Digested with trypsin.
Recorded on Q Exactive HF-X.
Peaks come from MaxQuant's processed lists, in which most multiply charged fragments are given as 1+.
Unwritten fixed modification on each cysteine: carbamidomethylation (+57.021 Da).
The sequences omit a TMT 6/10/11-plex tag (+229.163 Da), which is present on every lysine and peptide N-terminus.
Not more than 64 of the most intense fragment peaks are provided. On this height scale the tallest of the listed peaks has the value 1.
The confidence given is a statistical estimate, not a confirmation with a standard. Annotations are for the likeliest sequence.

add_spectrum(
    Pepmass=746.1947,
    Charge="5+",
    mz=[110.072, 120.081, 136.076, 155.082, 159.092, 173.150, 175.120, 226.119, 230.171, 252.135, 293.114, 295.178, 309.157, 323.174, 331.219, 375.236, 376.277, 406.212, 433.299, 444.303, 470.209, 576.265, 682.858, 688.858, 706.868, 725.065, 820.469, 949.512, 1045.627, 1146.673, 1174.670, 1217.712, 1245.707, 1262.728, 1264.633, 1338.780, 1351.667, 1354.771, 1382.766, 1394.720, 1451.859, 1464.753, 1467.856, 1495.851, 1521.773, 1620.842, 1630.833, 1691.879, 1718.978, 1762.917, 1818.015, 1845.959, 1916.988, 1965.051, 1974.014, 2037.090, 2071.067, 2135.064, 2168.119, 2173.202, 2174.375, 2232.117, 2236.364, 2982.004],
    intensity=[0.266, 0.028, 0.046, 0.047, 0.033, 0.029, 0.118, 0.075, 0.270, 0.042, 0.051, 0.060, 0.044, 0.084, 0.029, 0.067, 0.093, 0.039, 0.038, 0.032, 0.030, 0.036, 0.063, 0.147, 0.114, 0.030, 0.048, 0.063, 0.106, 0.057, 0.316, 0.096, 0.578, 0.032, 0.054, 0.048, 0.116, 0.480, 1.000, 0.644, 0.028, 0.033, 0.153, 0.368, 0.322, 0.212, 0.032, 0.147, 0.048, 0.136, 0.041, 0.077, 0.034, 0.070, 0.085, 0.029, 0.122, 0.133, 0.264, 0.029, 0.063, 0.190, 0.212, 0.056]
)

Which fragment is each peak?
y1 at 175.120, y4 at 820.469, y5 at 949.512, y7 at 1264.633, y8 at 1351.667, y9 at 1464.753, y10 at 1521.773, y11 at 1620.842, y12 at 1691.879, y13 at 1762.917, y17 at 2135.064, y18 at 2232.117, b5 at 1045.627, b6 at 1174.670, b7 at 1245.707, b8 at 1382.766, b9 at 1495.851, b13 at 1818.015, b14 at 1965.051, y14-64 at 1845.959, y15-64 at 1916.988, y16-64 at 1974.014, y17-64 at 2071.067, y18-64 at 2168.119, a6 at 1146.673, a7 at 1217.712, a8 at 1354.771, a9 at 1467.856, PG internal at 155.082, PGA internal at 226.119, PPG internal at 252.135, PPGA internal at 323.174, PPGAM[+15.9949] internal at 470.209, Imm-H at 110.072, Imm-W at 159.092, tag ion at 230.171

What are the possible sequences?
GQCIKEAHLPPGAM[+15.9949]AAVGLSWEECKQR
Estimated probability: 0.98
Alternatives: -